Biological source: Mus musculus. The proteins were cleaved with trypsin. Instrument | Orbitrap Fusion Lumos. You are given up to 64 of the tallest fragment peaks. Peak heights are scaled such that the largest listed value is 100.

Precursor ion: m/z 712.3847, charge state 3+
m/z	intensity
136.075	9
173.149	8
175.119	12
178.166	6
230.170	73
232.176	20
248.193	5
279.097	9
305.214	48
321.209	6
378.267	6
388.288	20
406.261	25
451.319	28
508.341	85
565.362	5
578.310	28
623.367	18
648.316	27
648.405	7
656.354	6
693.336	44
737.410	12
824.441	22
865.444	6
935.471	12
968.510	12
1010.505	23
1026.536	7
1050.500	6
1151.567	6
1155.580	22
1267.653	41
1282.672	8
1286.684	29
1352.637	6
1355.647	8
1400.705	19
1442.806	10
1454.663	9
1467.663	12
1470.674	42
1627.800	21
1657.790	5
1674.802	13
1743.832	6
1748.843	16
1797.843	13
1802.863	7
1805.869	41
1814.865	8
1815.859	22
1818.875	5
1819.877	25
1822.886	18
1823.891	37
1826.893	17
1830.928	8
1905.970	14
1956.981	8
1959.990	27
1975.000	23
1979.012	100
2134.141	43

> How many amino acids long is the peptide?
The peptide is 12 residues long.

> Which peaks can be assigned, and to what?
451.32 y(1) +K(+304.21); 508.34 y(2) +G; 623.37 y(3) +D; 737.41 y(4) +N; 824.44 y(5) +S; 1010.51 y(7) +GE; 1442.81 y(8) +K(+304.21); 865.44 y(11)²⁺ +GDD; 406.26 b(1) +(+304.21)-T; 578.31 b(3) +GD; 693.34 b(4) +D; 656.35 b(7)²⁺ +K(+304.21)GE; 1627.80 b(10) +SND; 935.47 y(6)-H2O; 378.27 a(1); 305.21 tag ion

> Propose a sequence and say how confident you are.
(+304.21)-TGDDK(+304.21)GESNDGK(+304.21) 99%

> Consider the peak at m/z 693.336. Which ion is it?
The peak at m/z 693.336 is the ion b(4), which here means the first 4 residues (TGDD), charge 1+.

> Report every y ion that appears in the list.
y1, y2, y3, y4, y5, y7, y8 and y11.

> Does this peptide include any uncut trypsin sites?
Yes, 1: after K5.